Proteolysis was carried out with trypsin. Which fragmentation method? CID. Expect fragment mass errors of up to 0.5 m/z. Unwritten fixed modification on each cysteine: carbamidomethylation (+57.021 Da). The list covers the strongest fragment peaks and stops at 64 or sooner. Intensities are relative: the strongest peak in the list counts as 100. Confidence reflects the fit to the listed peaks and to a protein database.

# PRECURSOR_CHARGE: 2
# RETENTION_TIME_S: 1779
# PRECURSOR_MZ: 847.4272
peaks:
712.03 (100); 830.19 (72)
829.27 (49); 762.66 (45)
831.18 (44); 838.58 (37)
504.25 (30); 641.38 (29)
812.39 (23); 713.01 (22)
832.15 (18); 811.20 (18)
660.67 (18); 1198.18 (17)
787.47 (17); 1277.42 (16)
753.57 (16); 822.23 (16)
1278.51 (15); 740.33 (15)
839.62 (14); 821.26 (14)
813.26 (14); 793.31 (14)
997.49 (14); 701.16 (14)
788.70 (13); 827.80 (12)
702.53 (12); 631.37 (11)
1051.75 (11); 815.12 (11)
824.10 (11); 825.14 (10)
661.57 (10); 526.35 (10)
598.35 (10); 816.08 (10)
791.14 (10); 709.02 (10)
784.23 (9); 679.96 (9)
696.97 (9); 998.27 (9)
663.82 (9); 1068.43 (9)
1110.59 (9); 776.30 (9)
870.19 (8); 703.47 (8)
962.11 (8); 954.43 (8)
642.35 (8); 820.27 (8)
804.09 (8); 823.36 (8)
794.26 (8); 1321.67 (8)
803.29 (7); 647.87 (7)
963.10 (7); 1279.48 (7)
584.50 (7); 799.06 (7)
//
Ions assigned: {"504.25": "y4", "641.38": "y5 +H", "740.33": "y6 +V", "997.49": "y8 +QE", "1068.43": "y9 +A", "712.03": "y12^2 +PEQ", "762.66": "y13^2 +T", "954.43": "b9", "598.35": "a6", "838.58": "parent-18^2", "642.35": "y5 13C"}
Candidate: VATPEQAQEVHSELR
Chance of being right: 99%
Lower-ranked matches: none
Mods: none
Elemental formula: C71H116N22O26
Share of listed intensity explained: 29%
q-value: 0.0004